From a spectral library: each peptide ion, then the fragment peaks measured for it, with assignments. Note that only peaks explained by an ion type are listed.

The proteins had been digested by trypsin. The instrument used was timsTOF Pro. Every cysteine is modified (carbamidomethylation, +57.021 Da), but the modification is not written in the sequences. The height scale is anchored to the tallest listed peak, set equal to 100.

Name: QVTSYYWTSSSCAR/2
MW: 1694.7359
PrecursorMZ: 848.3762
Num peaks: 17
329.179 6 b_3+
398.199 12 b_4-H2O+
399.185 9 b_4-NH3+
550.231 8 y_9-H2O++
561.254 60 b_5-H2O+
580.255 18 y_5+
667.279 71 y_6+
724.324 22 b_6-H2O+
742.331 9 b_6+
768.327 92 y_7+
911.379 7 b_7-NH3+
936.387 19 y_8-H2O+
954.405 100 y_8+
1117.470 83 y_9+
1280.524 7 y_10+
1468.614 41 y_12+
1695.742 55 precursor+
Probability correct: 0.99

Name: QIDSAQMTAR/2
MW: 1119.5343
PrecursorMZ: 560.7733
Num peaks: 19
225.122 2 b_2-NH3+
229.126 3 y_2-NH3+
330.176 4 y_3-NH3+
339.163 3 b_3-H2O+
339.171 2 y_6++
340.147 3 b_3-NH3+
402.161 3 internal DSAQ
426.197 3 b_4-H2O+
427.177 5 b_4-NH3+
478.243 20 y_4+
498.216 4 b_5-NH3+
589.273 13 y_5-NH3+
606.301 37 y_5+
625.292 9 b_6-H2O+
677.337 38 y_6+
764.368 39 y_7+
861.393 4 y_8-H2O+
879.396 100 y_8+
992.484 6 y_9+
Probability correct: 0.99

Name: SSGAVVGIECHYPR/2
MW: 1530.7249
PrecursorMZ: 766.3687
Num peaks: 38
214.079 2 b_3-H2O+
232.090 4 b_3+
272.168 4 y_2+
275.133 6 a_4+
285.116 3 b_4-H2O+
303.127 16 b_4+
315.163 1 internal SGAV
374.201 11 a_5+
384.185 7 b_5-H2O+
402.195 19 b_5+
435.232 7 y_3+
473.269 5 a_6+
483.252 2 b_6-H2O+
501.263 4 b_6+
530.292 2 a_7+
540.273 2 b_7-H2O+
558.284 4 b_7+
572.290 7 y_4+
590.197 1 internal ECHY
653.360 1 b_8-H2O+
671.370 2 b_8+
732.320 15 y_5+
800.410 1 b_9+
861.364 29 y_6+
974.446 13 y_7+
1014.441 3 y_8-NH3+
1031.467 100 y_8+
1069.505 1 a_11+
1097.491 2 b_11+
1113.515 4 y_9-NH3+
1130.536 76 y_9+
1229.602 26 y_10+
1232.573 1 a_12+
1260.561 2 b_12+
1300.639 6 y_11+
1357.664 12 y_12+
1444.695 4 y_13+
1531.728 53 precursor+
Probability correct: 0.99

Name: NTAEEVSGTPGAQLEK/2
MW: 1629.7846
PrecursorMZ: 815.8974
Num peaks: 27
258.144 5 y_2-H2O+
276.156 8 y_2+
416.176 25 b_4+
517.296 8 y_4+
527.201 16 b_5-H2O+
545.217 46 b_5+
626.274 23 b_6-H2O+
644.288 30 b_6+
645.355 5 y_6+
708.350 7 y_14++
713.306 7 b_7-H2O+
731.316 19 b_7+
742.406 100 y_7+
750.365 8 y_15-NH3++
770.327 7 b_8-H2O+
788.346 5 b_8+
806.889 14 precursor-H2O++
843.452 14 y_8+
861.390 6 a_9+
889.383 14 b_9+
900.475 64 y_9+
969.493 6 y_10-H2O+
987.507 96 y_10+
1086.572 22 y_11+
1197.599 5 y_12-H2O+
1215.615 8 y_12+
1344.669 7 y_13+
Probability correct: 0.99

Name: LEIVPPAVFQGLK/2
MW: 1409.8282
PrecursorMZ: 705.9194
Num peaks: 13
243.132 9 b_2+
356.216 15 b_3+
365.220 1 internal VPPA
427.290 4 a_4+
445.273 1 y_4+
455.286 4 b_4+
592.345 5 y_5+
640.345 3 internal PPAVFQ
691.412 5 y_6+
859.495 8 y_8+
956.552 100 y_9+
1055.625 5 y_10+
1168.706 3 y_11+
Probability correct: 0.99